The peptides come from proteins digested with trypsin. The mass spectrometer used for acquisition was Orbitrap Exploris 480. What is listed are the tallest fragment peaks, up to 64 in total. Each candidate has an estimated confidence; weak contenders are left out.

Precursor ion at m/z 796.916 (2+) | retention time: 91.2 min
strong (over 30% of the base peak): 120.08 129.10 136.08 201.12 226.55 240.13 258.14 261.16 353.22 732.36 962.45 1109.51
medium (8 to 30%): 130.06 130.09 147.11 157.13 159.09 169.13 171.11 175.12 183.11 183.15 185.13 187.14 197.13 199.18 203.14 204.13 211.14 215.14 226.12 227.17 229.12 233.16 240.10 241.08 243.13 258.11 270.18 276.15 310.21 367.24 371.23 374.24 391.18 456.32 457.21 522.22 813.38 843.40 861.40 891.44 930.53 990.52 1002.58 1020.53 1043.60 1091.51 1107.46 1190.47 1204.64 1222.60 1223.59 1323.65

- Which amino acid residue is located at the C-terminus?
  K, lysine.

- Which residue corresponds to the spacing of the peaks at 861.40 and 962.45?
  Observed 101.05, residue mass 101.05, matched to threonine (T).

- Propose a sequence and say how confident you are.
  LGVTLFTEPLMDEK (firm, 99%)

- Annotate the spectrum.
    120.08 imm(F)
  129.10 y1-H2O
  130.09 y1-NH3
  147.11 y1
  171.11 b2
  258.14 y2-H2O
  270.18 b3
  276.15 y2
  353.22 b4-H2O
  371.23 b4
  391.18 y3
  457.21 internal PLMD
  522.22 y4
  732.36 y6
  843.40 y7-H2O
  861.40 y7
  962.45 y8
  1091.51 y9-H2O
  1109.51 y9
  1222.60 y10
  1323.65 y11

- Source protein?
  CRISPR-associated protein, Cmr2 family (Ferpe_1536, H9UDL1), residues 246 to 259.

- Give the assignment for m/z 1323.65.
  Peak m/z 1323.65 -> y11: the last 11 residues (TLFTEPLMDEK), charge 1+.